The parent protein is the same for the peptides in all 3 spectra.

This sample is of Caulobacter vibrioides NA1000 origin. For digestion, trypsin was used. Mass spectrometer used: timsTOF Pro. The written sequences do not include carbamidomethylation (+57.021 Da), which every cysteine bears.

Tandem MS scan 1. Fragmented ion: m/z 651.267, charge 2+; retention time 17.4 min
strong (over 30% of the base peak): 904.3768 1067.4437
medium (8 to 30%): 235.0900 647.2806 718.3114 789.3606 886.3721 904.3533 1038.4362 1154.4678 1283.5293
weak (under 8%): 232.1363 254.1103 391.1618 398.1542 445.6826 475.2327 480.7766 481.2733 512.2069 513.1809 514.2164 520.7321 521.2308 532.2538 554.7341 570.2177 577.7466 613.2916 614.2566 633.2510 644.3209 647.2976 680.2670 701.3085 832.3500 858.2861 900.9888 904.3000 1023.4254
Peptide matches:
  KSQMGDAADYSE (secure)
Interpreted peaks: 235.09 = y(2), 398.15 = y(3), 475.23 = b(4), 513.18 = y(4), 532.25 = b(5), 577.75 = b(11)++, 647.28 = b(6), 718.31 = b(7), 789.36 = b(8), 886.37 = b(9)-H2O, 904.38 = b(9), 1067.44 = b(10), 1154.47 = b(11)

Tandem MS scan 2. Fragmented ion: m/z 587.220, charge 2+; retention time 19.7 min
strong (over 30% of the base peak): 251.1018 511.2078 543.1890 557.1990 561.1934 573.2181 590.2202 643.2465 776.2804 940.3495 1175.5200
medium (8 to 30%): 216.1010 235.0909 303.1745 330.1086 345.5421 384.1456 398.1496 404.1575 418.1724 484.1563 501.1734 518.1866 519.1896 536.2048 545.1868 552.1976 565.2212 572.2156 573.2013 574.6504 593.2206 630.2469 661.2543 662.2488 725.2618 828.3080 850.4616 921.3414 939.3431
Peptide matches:
  SQMGDAADYSE (secure)
Interpreted peaks: 216.10 = b(2), 235.09 = y(2), 251.10 = YS internal, 330.11 = b(3)-NH3, 398.15 = y(3), 404.16 = b(4), 501.17 = b(5)-H2O, 519.19 = b(5), 572.22 = b(6)-H2O, 573.20 = b(6)-NH3, 590.22 = b(6), 643.25 = b(7)-H2O, 661.25 = b(7), 776.28 = b(8), 921.34 = b(9)-H2O, 939.34 = b(9)

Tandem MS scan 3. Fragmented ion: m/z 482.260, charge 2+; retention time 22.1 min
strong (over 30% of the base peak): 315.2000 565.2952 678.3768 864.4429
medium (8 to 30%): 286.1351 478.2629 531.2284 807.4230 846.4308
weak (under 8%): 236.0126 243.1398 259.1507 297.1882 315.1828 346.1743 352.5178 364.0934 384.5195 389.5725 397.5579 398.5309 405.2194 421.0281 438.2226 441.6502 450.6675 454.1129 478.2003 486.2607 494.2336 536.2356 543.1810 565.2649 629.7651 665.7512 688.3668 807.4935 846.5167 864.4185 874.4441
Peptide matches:
  VGQ[Deamidated]ISYPAK (secure)
Interpreted peaks: 286.14 = b(3), 297.19 = y(3)-H2O, 315.20 = y(3), 478.26 = y(4), 486.26 = b(5), 565.30 = y(5), 678.38 = y(6), 807.42 = y(7), 846.43 = y(8)-H2O, 864.44 = y(8)

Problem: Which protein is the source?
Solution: Probable transcriptional regulatory protein CCNA_03352 (CCNA_03352, B8H462).

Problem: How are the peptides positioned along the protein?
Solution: KSQMGDAADYSE (72-83), SQMGDAADYSE (73-83), VGQISYPAK (136-144).

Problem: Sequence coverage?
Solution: Of the 251 residues in the protein, the peptides cover 21, or 8%.